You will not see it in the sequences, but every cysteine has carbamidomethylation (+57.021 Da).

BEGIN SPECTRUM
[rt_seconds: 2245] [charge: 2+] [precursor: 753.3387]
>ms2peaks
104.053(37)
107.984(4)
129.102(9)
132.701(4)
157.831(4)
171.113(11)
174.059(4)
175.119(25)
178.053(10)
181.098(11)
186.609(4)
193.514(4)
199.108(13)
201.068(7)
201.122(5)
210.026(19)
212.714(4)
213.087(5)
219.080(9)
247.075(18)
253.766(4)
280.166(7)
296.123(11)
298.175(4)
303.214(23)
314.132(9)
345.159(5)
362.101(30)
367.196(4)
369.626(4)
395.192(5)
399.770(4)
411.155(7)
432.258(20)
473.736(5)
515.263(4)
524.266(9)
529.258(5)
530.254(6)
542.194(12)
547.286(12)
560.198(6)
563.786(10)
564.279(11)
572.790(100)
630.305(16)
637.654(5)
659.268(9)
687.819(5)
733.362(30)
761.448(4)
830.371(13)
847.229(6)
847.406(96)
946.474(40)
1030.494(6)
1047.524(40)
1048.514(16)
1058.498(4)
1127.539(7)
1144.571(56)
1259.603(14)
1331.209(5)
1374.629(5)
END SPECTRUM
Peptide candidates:
* MDDPTVNWDEKR (confidence 99%)
PTMs: none | Formula: C63H96N18O23S | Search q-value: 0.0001 | Residues the ladder does not order: none
Peak assignments: 104.05 (M immonium) | 171.11 (PT-CO internal) | 175.12 (y1) | 181.10 (PT-H2O internal) | 199.11 (PT internal) | 201.12 (TV internal) | 213.09 (DP internal) | 219.08 (a2) | 247.08 (b2) | 280.17 (PTV-H2O internal) | 296.12 (DPT-H2O internal) | 298.18 (PTV internal) | 303.21 (y2) | 314.13 (DPT internal) | 362.10 (b3) | 432.26 (y3) | 473.74 (y7++) | 515.26 (y8-H2O++) | 524.27 (y8++) | 530.25 (y4-NH3) | 542.19 (b5-H2O) | 547.29 (y4) | 560.20 (b5) | 563.79 (y9-H2O++) | 564.28 (y9-NH3++) | 572.79 (y9++) | 630.31 (y10++) | 659.27 (b6) | 687.82 (y11++) | 733.36 (y5) | 830.37 (y6-NH3) | 847.41 (y6) | 946.47 (y7) | 1030.49 (y8-NH3) | 1047.52 (y8) | 1127.54 (y9-NH3) | 1144.57 (y9) | 1259.60 (y10) | 1374.63 (y11)

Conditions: Peptides were generated by digestion with trypsin. The spectra come from Q Exactive, and fragmentation was by HCD.